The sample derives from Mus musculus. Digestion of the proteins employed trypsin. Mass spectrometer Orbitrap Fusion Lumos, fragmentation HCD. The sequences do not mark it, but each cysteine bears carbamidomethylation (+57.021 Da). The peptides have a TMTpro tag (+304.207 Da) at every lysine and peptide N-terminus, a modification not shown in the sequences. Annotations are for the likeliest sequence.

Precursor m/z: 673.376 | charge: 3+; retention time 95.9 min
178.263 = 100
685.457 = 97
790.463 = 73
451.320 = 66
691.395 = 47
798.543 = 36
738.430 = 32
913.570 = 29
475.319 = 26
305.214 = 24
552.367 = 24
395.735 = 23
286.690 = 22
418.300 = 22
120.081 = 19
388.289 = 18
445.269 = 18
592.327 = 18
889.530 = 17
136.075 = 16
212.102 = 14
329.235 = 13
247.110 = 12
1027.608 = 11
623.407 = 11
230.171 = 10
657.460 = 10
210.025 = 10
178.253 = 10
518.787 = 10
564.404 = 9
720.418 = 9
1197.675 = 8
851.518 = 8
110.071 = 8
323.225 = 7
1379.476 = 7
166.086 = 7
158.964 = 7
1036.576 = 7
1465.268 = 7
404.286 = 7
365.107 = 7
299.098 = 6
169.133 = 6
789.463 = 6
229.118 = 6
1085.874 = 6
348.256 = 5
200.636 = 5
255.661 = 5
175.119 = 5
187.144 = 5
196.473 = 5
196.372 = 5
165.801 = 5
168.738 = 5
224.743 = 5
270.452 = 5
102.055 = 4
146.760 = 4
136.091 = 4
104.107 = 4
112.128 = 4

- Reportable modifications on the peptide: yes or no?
  Yes, it is modified: oxidation on M7.

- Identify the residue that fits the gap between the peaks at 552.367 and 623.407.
  The gap amounts to 71.040; the matching residue is alanine (A) at residue mass 71.037.

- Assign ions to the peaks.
  intact tag: 305.214
y(1): 451.320
y(2): 552.367
b(3): 592.327
y(3): 623.407
b(4): 691.395
y(4)-H2O: 720.418
y(4): 738.430
b(5): 790.463
y(5): 851.518
b(6): 889.530
b(7): 1036.576

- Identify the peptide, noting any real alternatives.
  TADVVVM[Oxidation]MLDATK
Conf.: firm